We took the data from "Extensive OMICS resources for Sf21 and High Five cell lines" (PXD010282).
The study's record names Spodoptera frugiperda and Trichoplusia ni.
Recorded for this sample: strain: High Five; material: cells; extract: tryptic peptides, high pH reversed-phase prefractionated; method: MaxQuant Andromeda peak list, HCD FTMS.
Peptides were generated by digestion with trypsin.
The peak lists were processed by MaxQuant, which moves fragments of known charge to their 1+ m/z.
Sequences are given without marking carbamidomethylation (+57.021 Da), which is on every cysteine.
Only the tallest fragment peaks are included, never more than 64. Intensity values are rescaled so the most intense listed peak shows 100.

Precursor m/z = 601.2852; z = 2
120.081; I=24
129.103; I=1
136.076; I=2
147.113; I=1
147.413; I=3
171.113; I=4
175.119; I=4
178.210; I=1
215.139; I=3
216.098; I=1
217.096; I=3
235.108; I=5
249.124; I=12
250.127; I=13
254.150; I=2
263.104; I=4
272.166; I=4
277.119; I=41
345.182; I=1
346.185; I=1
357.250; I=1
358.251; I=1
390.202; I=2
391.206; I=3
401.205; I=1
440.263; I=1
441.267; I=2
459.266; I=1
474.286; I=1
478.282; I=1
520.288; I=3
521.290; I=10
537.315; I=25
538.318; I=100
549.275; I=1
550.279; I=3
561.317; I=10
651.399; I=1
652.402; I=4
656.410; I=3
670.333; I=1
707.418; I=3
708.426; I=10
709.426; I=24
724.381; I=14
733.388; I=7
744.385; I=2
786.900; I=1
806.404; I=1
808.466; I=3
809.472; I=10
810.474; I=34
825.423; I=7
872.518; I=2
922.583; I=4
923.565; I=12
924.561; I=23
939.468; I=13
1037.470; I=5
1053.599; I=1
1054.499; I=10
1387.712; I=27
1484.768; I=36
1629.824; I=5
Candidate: FDNTYSLWR (almost certain, 99%)
PTMs: none
Chemical formula: C56H76N14O16
Mass error: -0.4 ppm
Share of listed intensity explained: 17%
Backbone bonds with an ion: 7 of 8
Identified fragments:
120.081; I=24 immonium F
129.103; I=1 ?
136.076; I=2 immonium Y
147.113; I=1 ?
147.413; I=3 ?
171.113; I=4 ?
175.119; I=4 y(1)
178.210; I=1 ?
215.139; I=3 ?
216.098; I=1 ?
217.096; I=3 ?
235.108; I=5 a(2)
249.124; I=12 ?
250.127; I=13 ?
254.150; I=2 ?
263.104; I=4 b(2)
272.166; I=4 ?
277.119; I=41 ?
345.182; I=1 ?
346.185; I=1 ?
357.250; I=1 ?
358.251; I=1 ?
390.202; I=2 ?
391.206; I=3 ?
401.205; I=1 ?
440.263; I=1 ?
441.267; I=2 ?
459.266; I=1 ?
474.286; I=1 y(3)
478.282; I=1 ?
520.288; I=3 ?
521.290; I=10 ?
537.315; I=25 ?
538.318; I=100 ?
549.275; I=1 ?
550.279; I=3 ?
561.317; I=10 y(4)
651.399; I=1 ?
652.402; I=4 ?
656.410; I=3 ?
670.333; I=1 ?
707.418; I=3 ?
708.426; I=10 ?
709.426; I=24 ?
724.381; I=14 y(5)
733.388; I=7 ?
744.385; I=2 ?
786.900; I=1 ?
806.404; I=1 ?
808.466; I=3 ?
809.472; I=10 ?
810.474; I=34 ?
825.423; I=7 y(6)
872.518; I=2 ?
922.583; I=4 ?
923.565; I=12 ?
924.561; I=23 ?
939.468; I=13 y(7)
1037.470; I=5 y(8)-17
1053.599; I=1 ?
1054.499; I=10 y(8)
1387.712; I=27 ?
1484.768; I=36 ?
1629.824; I=5 ?